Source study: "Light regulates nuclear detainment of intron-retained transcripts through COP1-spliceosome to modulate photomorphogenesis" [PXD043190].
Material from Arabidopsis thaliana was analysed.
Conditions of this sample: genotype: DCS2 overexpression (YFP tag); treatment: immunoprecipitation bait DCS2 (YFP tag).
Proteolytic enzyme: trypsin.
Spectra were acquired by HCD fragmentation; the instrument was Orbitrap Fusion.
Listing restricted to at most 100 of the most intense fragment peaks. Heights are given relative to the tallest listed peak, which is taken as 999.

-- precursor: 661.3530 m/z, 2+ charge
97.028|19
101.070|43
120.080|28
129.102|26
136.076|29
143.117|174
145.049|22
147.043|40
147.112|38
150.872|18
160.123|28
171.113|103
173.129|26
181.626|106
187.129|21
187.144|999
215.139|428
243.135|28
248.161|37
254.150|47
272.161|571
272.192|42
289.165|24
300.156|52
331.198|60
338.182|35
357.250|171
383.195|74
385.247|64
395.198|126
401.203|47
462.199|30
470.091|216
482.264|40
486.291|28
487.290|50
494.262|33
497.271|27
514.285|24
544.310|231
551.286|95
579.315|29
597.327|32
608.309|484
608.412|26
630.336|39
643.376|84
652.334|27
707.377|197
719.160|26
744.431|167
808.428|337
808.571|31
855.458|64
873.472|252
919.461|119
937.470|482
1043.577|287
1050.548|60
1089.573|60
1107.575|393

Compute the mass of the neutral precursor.
With 1.00728 as the proton mass, (m/z − 1.00728) × 2 = 1320.691 Da.

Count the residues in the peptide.
Peptide length = 13 residues.

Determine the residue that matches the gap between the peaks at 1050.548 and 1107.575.
The distance between the peaks is 57.027, which fits the residue mass of glycine (G), 57.021.

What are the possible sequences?
* TLGIETVGGVM(ox)TK - 99%

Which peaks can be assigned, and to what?
147.112: y1 +K; 248.161: y2 +T; 395.198: y3 +M(ox); 494.262: y4 +V; 551.286: y5 +G; 608.309: y6 +G; 707.377: y7 +V; 808.428: y8 +T; 937.470: y9 +E; 1050.548: y10 +I; 1107.575: y11 +G; 215.139: b2 +TL; 272.161: b3 +G; 385.247: b4 +I; 514.285: b5 +E; 129.102: y1-H2O; 331.198: y3-CH4SO; 487.290: y5-CH4SO; 544.310: y6-CH4SO; 643.376: y7-CH4SO; 744.431: y8-CH4SO; 873.472: y9-CH4SO; 919.461: y9-H2O; 1043.577: y11-CH4SO; 1089.573: y11-H2O; 254.150: b3-H2O; 597.327: b6-H2O; 187.144: a2; 357.250: a4; 486.291: a5; 143.117: internal-LG-CO; 171.113: internal-LG; 243.135: internal-IE; 300.156: internal-GIE; 401.203: internal-GIET

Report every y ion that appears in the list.
y1, y2, y3, y4, y5, y6, y7, y8, y9, y10 and y11.

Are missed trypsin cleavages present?
The peptide contains none.

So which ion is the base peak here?
The ion a2 accounts for m/z 187.144: the first 2 residues (TL), charge 1+, minus CO.

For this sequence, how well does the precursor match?
m/z (calc) = 661.3552; error = -3.4 ppm.